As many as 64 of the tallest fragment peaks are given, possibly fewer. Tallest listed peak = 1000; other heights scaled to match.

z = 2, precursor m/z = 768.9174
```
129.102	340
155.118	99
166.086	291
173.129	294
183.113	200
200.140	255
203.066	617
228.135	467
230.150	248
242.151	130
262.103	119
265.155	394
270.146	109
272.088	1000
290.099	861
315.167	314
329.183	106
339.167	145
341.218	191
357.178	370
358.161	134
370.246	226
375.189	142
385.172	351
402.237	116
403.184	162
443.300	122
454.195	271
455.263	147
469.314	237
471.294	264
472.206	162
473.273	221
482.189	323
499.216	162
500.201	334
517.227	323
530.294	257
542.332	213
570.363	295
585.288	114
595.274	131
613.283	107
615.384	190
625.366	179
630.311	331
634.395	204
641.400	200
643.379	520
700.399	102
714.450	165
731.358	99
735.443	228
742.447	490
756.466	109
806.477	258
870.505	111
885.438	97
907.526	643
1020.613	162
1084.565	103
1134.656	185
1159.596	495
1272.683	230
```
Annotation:
mz,ion
166.086,y1
200.140,internal KA
203.066,b2
228.135,internal LN
230.150,internal TK
242.151,internal AGI
262.103,a3
265.155,y2
272.088,b3-H2O
290.099,b3
315.167,internal SLN
329.183,internal NIT
341.218,internal LNI
370.246,internal KAGI
375.189,a4
385.172,b4-H2O
402.237,internal TATK
403.184,b4
499.216,b5-H2O
500.201,b5-NH3
517.227,b5
613.283,b6-NH3
630.311,b6
634.395,y6
731.358,b7
735.443,y7
806.477,y8
885.438,b9-H2O
907.526,y9
1020.613,y10
1084.565,b11-H2O
1134.656,y11
1159.596,b12
1272.683,b13
Peptide matches: {"SDSLNITATKAGIVF": "99%"}
Molecular formula: C68H113N17O23 | Precursor error: +0.5 ppm | Matched intensity: 60% | Backbone bonds with an ion: 11 of 14 | Protein: Proliferating cell nuclear antigen (pcn-1, O02115) | Position in protein: 156-170 | Observed mass: 1535.820 Da | Stretches of unproven order: S1-D2, K10-G12

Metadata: Taxon: Caenorhabditis elegans. Protease used: chymotrypsin.